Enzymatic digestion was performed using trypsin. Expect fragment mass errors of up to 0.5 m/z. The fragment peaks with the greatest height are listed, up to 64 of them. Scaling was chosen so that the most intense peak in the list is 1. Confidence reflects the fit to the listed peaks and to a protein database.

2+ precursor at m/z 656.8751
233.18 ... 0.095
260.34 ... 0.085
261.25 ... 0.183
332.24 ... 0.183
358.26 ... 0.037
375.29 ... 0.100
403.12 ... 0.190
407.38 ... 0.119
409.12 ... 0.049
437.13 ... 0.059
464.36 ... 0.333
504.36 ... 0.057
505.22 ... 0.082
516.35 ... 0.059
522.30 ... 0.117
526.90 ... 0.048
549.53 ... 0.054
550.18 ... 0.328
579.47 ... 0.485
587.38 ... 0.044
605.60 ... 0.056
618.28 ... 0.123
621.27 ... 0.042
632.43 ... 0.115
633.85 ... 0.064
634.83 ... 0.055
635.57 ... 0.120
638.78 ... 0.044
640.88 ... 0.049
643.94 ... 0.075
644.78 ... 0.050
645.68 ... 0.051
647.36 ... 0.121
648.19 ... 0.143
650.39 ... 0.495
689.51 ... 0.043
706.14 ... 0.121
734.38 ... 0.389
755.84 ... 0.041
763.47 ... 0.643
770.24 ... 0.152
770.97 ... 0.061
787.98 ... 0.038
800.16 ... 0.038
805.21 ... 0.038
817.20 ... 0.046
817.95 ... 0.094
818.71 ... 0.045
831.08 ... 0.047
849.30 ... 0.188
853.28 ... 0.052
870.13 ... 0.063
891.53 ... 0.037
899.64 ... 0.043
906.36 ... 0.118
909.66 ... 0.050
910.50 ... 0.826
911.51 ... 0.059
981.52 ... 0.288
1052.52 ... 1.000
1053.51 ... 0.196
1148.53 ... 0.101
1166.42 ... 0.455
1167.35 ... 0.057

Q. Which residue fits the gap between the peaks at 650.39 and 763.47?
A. For a gap of 113.08, the match is leucine or isoleucine (L/I), with residue mass 113.08.

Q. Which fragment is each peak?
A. 260.34 = y2 +IK, 407.38 = y3 +F, 464.36 = y4 +G, 579.47 = y5 +D, 650.39 = y6 +A, 763.47 = y7 +L, 910.50 = y8 +F, 981.52 = y9 +A, 1052.52 = y10 +A, 526.90 = y10^2, 261.25 = b2 +IF, 332.24 = b3 +A, 403.12 = b4 +A, 550.18 = b5 +F, 734.38 = b7 +LA, 849.30 = b8 +D, 906.36 = b9 +G, 1166.42 = b11 +FI, 632.43 = y6-H2O, 1148.53 = b11-H2O, 233.18 = a2, 375.29 = a4, 522.30 = a5, 648.19 = prec-H2O^2, 911.51 = y8+i, 1167.35 = b11+i

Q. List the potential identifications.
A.
#1 IFAAFLADGFIK: very likely

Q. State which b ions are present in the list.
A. b2, b3, b4, b5, b7, b8, b9 and b11.